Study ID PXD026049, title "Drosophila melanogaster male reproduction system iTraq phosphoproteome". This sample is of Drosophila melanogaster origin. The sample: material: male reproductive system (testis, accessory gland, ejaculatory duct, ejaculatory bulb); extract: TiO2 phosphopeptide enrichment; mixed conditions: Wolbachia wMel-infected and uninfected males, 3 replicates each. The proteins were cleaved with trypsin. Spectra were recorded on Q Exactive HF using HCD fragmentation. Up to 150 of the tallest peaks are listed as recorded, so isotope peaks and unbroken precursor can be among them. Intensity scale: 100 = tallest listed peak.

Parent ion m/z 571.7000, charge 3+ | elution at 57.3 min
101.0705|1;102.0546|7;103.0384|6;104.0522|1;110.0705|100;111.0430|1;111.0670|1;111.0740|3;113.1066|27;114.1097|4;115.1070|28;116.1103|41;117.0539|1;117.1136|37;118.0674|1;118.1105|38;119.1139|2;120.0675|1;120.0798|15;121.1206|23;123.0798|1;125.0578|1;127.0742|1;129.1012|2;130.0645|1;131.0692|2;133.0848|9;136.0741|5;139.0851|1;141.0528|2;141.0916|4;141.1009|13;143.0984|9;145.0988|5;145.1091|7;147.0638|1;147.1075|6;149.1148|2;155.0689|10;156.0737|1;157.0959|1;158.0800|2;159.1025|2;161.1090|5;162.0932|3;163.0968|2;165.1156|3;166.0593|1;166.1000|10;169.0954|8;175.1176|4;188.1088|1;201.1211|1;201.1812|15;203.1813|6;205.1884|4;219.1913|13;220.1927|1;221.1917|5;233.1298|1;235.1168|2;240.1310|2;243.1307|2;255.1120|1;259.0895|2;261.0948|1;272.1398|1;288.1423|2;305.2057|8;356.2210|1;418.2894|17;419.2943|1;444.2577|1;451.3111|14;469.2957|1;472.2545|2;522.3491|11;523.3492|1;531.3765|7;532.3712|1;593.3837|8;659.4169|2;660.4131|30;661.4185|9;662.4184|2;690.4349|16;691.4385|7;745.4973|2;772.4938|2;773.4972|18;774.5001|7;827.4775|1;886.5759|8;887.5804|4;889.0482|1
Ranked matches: {"[iTRAQ8plex]-LLEIIHPAAK[iTRAQ8plex]": "very high"}
PTMs: an iTRAQ 8-plex tag on the N-terminus and an iTRAQ 8-plex tag on K10; Explained intensity: 72%; Bonds covered: 9 of 9; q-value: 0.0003; Protein match: T-complex protein 1 subunit eta (CCT7, Q9VHL2); Species: Drosophila melanogaster; Precursor neutral mass: 1712.078 Da; Residues the ladder does not order: none
Annotated peaks: 110.07 immonium H, 116.11 reporter ion, 118.11 reporter ion, 117.11 reporter ion, 660.41 b3+, 115.11 reporter ion, 113.11 reporter ion, 121.12 reporter ion, 773.50 b4+, 418.29 b1+, 690.43 y4+, 451.31 y1+, 141.10 internal PA-CO, 522.35 y2+, 661.42 b3+ 13C, 886.58 b5+, 593.38 y3+, 305.21 whole tag, 169.10 internal PA, 531.38 b2+, 774.50 b4+ 13C, 691.44 y4+ 13C, 102.05 immonium E, 114.11 reporter ion, 887.58 b5+ 13C, 111.07 immonium H 13C, 240.13 internal PAA, 235.12 internal HP, 662.42 b3+ 13C2, 243.13 internal LE, 119.11 reporter ion, 745.50 a4+, 523.35 y2+ 13C, 419.29 b1+ 13C, 469.30 internal LEII